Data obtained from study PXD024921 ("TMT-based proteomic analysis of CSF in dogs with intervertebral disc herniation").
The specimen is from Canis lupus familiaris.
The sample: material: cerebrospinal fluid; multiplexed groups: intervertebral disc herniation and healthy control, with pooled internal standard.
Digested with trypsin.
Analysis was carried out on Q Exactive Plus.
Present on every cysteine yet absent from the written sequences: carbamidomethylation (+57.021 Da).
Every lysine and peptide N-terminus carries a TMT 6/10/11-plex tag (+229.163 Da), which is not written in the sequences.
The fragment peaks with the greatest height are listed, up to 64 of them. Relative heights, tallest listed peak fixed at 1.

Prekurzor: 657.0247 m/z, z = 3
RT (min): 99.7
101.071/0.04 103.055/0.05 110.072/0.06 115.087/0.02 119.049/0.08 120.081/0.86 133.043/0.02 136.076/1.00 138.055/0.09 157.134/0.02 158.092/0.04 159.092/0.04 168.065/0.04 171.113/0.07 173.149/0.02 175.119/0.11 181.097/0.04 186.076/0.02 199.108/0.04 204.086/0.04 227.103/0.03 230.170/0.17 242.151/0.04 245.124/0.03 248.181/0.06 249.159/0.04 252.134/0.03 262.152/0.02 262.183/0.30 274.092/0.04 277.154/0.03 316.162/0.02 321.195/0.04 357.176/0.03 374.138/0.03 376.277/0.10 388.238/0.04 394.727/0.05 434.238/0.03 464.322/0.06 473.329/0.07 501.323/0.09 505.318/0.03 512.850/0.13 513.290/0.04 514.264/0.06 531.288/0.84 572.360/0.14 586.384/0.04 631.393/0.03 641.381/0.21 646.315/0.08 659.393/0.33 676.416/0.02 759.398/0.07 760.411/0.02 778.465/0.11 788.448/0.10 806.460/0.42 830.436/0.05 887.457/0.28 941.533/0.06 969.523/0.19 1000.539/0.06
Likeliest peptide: GTLASFYLGALDPTASR
Certainty: almost certain, 99%
Could also be: n/a
Modified residues: only the fixed ones
Chemical formula: C86[13C]4H142N21[15N]O27
Calculated monoisotopic mass: 1968.0519 Da
Error: +0.2 ppm
Cleavages seen: 14 of 16
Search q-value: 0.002
Observed mass: 1968.052 Da
Peptide ends: one end was not made by the enzyme
Fragment matches: F immonium (120.08); Y immonium (136.08); y1-17 (158.09); int LG (171.11); y1 (175.12); int PT-18 (181.10); int PT (199.11); whole tag (230.17); int LGA (242.15); y2-17 (245.12); int YL-28 (249.16); y2 (262.15); int YL (277.15); y3-17 (316.16); int GALD (357.18); b2 (388.24); y4 (434.24); a3 (473.33); b3 (501.32); y5-17 (514.26); y5 (531.29); b4 (572.36); a5 (631.39); b5-18 (641.38); y6 (646.32); b5 (659.39); y7 (759.40); a6 (778.47); b6-18 (788.45); b6 (806.46); y8 (830.44); y9 (887.46); a7 (941.53); b7 (969.52); y10 (1000.54)